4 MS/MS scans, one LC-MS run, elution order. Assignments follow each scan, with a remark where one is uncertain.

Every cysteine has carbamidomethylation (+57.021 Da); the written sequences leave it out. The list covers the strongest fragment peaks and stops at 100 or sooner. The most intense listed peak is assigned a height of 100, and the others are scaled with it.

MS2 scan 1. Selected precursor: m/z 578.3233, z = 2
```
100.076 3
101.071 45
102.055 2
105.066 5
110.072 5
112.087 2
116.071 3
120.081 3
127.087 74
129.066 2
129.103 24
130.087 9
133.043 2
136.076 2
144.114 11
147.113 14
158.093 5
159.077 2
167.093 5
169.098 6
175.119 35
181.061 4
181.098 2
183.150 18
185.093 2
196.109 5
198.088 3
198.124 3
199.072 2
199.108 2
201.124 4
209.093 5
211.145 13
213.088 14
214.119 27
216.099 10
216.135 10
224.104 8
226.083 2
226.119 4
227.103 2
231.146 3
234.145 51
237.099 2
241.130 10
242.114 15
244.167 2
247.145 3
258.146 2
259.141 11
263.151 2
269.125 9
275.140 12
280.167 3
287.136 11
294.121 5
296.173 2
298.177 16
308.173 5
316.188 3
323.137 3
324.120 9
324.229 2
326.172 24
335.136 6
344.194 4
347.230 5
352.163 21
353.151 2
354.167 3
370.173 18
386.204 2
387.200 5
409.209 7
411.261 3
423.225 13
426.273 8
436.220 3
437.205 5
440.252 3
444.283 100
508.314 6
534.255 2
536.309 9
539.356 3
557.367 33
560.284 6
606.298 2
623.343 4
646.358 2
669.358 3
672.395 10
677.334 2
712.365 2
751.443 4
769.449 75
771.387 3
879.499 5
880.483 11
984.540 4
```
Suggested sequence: [Carbamyl]-KSQPDLPISK
P(correct): 80%
Not ruled out: K[Carbamyl]SQPDLPISK (15%)
Too few site-determining ions to place the modification firmly.
Protein match: Lymphocyte-specific protein 1 (LSP1, P33241)
Location: 217-226
Measured neutral mass: 1154.632 Da
Fragment matches (first sequence):
y1 147.113
y2 234.145
y3 347.230
y4 444.283
y5 557.367
y6 672.395
y7 769.449
y9 984.540
b2 259.141
b3 387.200
b6 712.365
y1-H2O 129.103
y1-NH3 130.087
y2-H2O 216.135
y4-H2O 426.273
y5-H2O 539.356
y7-H2O 751.443
y8-H2O 879.499
y8-NH3 880.483
y8-H2O++ 440.252
b2-H2O 241.130
b2-NH3 242.114
b3-NH3 370.173
a1 144.114
a2 231.146
int(LP-CO) 183.150
int(PD-CO) 185.093
int(SQ-H2O) 198.088
int(QP-CO) 198.124
int(IS) 201.124
int(LP) 211.145
int(PD) 213.088
int(SQ) 216.099
int(QP) 226.119
int(PIS-H2O) 280.167
int(PIS) 298.177
int(LPI) 324.229
int(PDL) 326.172
int(LPIS) 411.261
int(PDLP) 423.225
int(PDLPI) 536.309
int(PDLPIS) 623.343
imm(Q) 101.071

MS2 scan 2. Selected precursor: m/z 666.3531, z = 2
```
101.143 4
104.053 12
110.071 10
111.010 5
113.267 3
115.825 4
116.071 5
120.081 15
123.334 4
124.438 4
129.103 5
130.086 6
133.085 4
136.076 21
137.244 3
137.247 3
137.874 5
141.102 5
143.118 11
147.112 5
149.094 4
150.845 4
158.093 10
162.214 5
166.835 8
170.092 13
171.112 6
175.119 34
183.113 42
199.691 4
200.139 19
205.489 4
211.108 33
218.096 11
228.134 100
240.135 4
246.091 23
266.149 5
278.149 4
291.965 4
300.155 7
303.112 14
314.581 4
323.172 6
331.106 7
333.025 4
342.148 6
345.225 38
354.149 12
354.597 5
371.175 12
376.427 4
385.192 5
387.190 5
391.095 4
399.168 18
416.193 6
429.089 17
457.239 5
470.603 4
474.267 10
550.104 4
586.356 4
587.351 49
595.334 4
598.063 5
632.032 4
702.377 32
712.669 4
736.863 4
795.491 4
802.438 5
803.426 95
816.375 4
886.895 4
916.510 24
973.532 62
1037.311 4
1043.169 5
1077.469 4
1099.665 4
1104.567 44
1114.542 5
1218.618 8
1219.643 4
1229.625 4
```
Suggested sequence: LNMGITDLQ[Deamidated]GLR
P(correct): 99%
Precursor error: +0.1 ppm
Measured neutral mass: 1330.692 Da
Fragment matches:
y1 175.119
y3 345.225
y4 474.267
y5 587.351
y6 702.377
y7 803.426
y8 916.510
y9 973.532
y10 1104.567
y11 1218.618
b2 228.134
b4 416.193
y1-NH3 158.093
y4-NH3 457.239
b2-NH3 211.108
b3-NH3 342.148
b4-NH3 399.168
a2 200.139
int(GI-CO) 143.118
int(GI) 171.112
int(NM-CO) 218.096
int(NM) 246.091
int(LQ[Deamidated]G) 300.155
int(NMG) 303.112
int(GITD) 387.190
imm(M) 104.053

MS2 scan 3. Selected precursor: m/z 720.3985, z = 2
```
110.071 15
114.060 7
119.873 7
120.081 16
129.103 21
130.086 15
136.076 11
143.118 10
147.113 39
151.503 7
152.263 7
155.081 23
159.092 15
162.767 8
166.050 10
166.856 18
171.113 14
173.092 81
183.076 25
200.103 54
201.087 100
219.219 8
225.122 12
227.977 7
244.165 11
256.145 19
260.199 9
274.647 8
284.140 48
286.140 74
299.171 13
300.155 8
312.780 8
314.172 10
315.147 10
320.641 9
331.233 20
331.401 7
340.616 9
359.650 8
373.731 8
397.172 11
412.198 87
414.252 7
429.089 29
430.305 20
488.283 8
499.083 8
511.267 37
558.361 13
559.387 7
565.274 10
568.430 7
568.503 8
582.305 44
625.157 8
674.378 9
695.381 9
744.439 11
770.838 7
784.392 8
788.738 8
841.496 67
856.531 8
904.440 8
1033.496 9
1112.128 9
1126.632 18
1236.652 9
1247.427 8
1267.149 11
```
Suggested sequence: AQ[Deamidated]LGDLPWQVAIK
P(correct): 99%
Precursor error: +0.3 ppm
Protein match: Complement factor I (CFI, P05156)
Location: 346-358
Measured neutral mass: 1438.782 Da
Fragment matches:
y1 147.113
y2 260.199
y3 331.233
y4 430.305
y5 558.361
y6 744.439
y7 841.496
y10 1126.632
b2 201.087
b3 314.172
y1-H2O 129.103
y1-NH3 130.086
b2-H2O 183.076
a2 173.092
int(LGD) 286.140
int(QVA) 299.171
int(Q[Deamidated]LG) 300.155
int(PWQ) 412.198
int(PWQV) 511.267
int(PWQVA) 582.305
imm(W) 159.092

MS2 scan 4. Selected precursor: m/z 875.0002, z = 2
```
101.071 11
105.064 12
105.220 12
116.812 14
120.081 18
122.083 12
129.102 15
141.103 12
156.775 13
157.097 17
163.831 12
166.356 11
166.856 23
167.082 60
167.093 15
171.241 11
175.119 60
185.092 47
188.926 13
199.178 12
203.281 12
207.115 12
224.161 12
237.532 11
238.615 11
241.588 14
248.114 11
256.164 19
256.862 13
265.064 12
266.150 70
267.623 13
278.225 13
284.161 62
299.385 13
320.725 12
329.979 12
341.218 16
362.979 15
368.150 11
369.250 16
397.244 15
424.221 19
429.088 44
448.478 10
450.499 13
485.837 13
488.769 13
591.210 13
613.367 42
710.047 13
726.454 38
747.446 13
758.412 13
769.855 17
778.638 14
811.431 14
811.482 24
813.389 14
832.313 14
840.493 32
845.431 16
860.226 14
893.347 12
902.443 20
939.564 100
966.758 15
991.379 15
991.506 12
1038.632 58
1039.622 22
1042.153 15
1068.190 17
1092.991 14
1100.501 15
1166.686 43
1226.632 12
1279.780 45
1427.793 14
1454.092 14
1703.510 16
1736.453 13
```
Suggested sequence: GQ[Deamidated]PSVLQVVNLPIVER
P(correct): 98%
Precursor error: +1.5 ppm
Protein match: Prothrombin (F2, P00734)
Location: 518-533
Measured neutral mass: 1747.986 Da
Fragment matches:
y1 175.119
y5 613.367
y6 726.454
y7 840.493
y8 939.564
y9 1038.632
y10 1166.686
y11 1279.780
int(PSV-H2O) 266.150
int(PSV) 284.161
int(VLQ) 341.218
int(PSVL) 397.244
imm(Q) 101.071

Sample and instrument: The sample is from Homo sapiens. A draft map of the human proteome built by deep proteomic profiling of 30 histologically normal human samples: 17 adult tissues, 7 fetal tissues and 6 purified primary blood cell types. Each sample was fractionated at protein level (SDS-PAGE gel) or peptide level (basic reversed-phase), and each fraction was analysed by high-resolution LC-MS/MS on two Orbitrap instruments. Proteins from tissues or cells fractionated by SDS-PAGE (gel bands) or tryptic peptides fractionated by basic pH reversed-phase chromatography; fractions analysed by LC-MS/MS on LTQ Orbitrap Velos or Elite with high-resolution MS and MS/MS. The sample: clinical group: histologically normal; time: adult; material: monocytes; extract: SDS-PAGE gel protein fractionation; method: gel fractionation, LTQ Orbitrap Velos; fraction: 22. Digestion was done with trypsin. Which fragmentation method? HCD.